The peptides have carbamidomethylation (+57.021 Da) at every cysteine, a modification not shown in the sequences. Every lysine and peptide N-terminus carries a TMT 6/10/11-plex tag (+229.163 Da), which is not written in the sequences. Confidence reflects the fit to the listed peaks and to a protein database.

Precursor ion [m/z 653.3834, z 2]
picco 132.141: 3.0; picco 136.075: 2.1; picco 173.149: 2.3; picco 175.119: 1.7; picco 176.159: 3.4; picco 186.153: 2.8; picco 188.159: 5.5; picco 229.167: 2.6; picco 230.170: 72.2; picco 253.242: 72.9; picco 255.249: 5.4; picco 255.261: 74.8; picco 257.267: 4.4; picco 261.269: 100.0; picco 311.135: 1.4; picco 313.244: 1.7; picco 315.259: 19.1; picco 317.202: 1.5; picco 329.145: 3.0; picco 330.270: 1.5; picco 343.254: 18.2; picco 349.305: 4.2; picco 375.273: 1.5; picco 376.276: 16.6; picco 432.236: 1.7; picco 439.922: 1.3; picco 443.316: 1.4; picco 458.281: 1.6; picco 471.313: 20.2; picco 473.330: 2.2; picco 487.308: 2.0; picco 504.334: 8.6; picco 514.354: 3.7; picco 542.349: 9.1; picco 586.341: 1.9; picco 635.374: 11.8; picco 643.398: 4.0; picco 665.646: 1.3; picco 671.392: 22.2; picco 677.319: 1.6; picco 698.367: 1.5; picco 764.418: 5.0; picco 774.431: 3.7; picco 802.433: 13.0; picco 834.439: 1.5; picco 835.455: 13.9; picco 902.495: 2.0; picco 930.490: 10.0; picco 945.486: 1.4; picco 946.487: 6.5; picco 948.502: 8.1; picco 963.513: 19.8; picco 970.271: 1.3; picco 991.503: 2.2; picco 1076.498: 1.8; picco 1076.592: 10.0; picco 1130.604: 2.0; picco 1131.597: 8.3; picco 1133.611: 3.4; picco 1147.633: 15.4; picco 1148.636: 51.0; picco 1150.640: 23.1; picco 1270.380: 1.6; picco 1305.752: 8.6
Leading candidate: IQAEMQK
Estimated probability: 99%
Formula: C51[13C]8H102N12[15N]2O16S; Calculated monoisotopic mass: 1304.7528 Da; Precursor mass error: -0.4 ppm; Protein match: Uncharacterized protein (MGAL_10B077567, A0A8B6HIW0); Residues: 306-312; Species: Mytilus galloprovincialis
Interpreted peaks: 230.170 [intact tag], 671.392 [b4], 471.313 [b2], 963.513 [y6], 315.259 [a1], 343.254 [b1], 376.276 [y1], 835.455 [y5], 802.433 [b5], 635.374 [y3], 930.490 [b6], 542.349 [b3], 504.334 [y2], 1305.752 [precursor], 946.487 [y6-NH3], 764.418 [y4], 643.398 [a4], 514.354 [a3], 329.145 [internal QAE], 487.308 [y2-NH3], 902.495 [a6], 311.135 [internal QAE-H2O], 443.316 [a2]

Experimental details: The sample was prepared from Mytilus galloprovincialis. Recorded for this sample: run type: fraction series; material: gills; mixed conditions: control, solvent control (acetone) and TDCPP 10 µg/L at 7 and 28 days; extract: high pH reversed-phase peptide fraction; fraction: fraction 4. For digestion, trypsin was used. Measurements were performed with LTQ Orbitrap Elite as the instrument.